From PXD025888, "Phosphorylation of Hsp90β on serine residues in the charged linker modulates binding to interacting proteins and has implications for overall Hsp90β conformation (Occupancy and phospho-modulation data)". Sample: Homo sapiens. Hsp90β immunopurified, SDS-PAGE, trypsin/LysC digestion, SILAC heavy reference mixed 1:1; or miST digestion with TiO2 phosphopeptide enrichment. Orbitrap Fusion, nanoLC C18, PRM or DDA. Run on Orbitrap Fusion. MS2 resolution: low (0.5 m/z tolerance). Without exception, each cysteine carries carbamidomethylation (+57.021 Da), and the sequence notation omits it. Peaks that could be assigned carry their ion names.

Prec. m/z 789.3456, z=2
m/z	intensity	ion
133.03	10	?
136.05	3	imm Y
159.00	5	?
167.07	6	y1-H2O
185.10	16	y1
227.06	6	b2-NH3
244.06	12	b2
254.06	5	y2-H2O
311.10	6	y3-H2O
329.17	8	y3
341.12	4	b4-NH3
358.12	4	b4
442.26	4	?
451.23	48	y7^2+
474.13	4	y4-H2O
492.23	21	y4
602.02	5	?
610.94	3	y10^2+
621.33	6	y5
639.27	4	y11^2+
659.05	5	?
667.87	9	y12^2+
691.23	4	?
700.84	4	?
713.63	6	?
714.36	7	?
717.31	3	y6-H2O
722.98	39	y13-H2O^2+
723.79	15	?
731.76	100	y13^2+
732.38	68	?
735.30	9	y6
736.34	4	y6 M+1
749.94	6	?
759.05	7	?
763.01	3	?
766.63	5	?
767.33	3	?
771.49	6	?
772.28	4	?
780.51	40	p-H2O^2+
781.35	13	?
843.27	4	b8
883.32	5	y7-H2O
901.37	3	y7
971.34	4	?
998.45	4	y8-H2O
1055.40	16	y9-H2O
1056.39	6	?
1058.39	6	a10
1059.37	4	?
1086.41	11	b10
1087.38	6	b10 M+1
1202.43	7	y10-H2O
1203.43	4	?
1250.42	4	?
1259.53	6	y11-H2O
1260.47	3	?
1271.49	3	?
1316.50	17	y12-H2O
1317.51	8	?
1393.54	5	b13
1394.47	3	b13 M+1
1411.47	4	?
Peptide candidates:
1) DQGGFGDR[Label:13C(6)15N(4)]NEYGSR[Label:13C(6)15N(4)]: 0.99
Mods: a heavy SILAC label on R8 and a heavy SILAC label on R14 | Mass error: -0.2 ppm | Bond coverage: 10 of 13 | Protein match: Far upstream element-binding protein 2 (KHSRP, Q92945) | Organism: Homo sapiens | Observed mass: 1576.677 Da | Order not fixed by the main ion series: F5-D7, G12-S13